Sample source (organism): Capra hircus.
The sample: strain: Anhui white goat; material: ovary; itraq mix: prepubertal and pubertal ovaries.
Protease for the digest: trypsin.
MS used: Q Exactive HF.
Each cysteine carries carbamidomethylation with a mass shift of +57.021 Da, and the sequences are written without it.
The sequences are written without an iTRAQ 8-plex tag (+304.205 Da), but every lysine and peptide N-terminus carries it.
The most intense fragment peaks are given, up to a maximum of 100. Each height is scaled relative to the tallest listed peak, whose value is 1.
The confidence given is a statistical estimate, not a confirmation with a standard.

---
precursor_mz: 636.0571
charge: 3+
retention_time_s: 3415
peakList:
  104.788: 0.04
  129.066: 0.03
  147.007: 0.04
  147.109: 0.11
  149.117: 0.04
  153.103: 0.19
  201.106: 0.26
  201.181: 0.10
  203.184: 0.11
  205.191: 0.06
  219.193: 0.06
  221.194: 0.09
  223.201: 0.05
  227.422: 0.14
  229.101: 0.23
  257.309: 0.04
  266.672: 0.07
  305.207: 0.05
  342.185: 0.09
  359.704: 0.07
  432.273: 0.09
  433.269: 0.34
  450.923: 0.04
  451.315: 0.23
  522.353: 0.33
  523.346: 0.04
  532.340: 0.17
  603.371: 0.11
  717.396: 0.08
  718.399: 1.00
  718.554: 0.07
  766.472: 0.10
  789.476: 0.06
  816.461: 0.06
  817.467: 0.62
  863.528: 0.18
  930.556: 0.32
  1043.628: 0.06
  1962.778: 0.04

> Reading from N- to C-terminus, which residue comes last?
K = lysine.

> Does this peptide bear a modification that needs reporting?
No, there is none to report.

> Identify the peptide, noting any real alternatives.
QVADVILPMLAK [0.99]

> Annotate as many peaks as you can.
{"PM-CO internal": 201.11, "PM internal": 229.10, "LPM internal": 342.19, "y5++": 432.27, "b1": 433.27, "y1": 451.32, "y2": 522.35, "b2": 532.34, "b3": 603.37, "b4": 718.40, "y4": 766.47, "a5": 789.48, "b5": 817.47, "y5": 863.53, "b6": 930.56, "b7": 1043.63}